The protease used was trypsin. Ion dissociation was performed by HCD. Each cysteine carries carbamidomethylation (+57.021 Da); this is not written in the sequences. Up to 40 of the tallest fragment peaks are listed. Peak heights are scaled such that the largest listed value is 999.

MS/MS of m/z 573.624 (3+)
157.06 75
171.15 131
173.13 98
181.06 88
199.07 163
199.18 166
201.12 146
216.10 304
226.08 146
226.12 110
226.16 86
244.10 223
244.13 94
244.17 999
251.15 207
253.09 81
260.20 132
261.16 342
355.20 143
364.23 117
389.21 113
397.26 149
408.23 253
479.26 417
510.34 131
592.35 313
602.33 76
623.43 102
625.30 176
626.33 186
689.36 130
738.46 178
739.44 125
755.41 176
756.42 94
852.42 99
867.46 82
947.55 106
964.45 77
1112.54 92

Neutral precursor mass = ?
Using (m/z − 1.00728) × 3, the mass is 1717.850 Da.

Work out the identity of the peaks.
a2 216.10
b2-H2O 226.08
b2 244.10
y2-NH3 244.13
y2 261.16
int LIH 364.23
y3 408.23
y4 479.26
y5 592.35
y10++ 625.30
y6 755.41
b8 964.45
y9 1112.54

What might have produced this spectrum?
1. NELIHNNEYLAFNK - 99%
Looks chimeric with: IIDHFLQYSNVNQK, charge 3, m/z 573.64; its peaks: y3 389.21, y5 602.33, y6 689.36, y7 852.42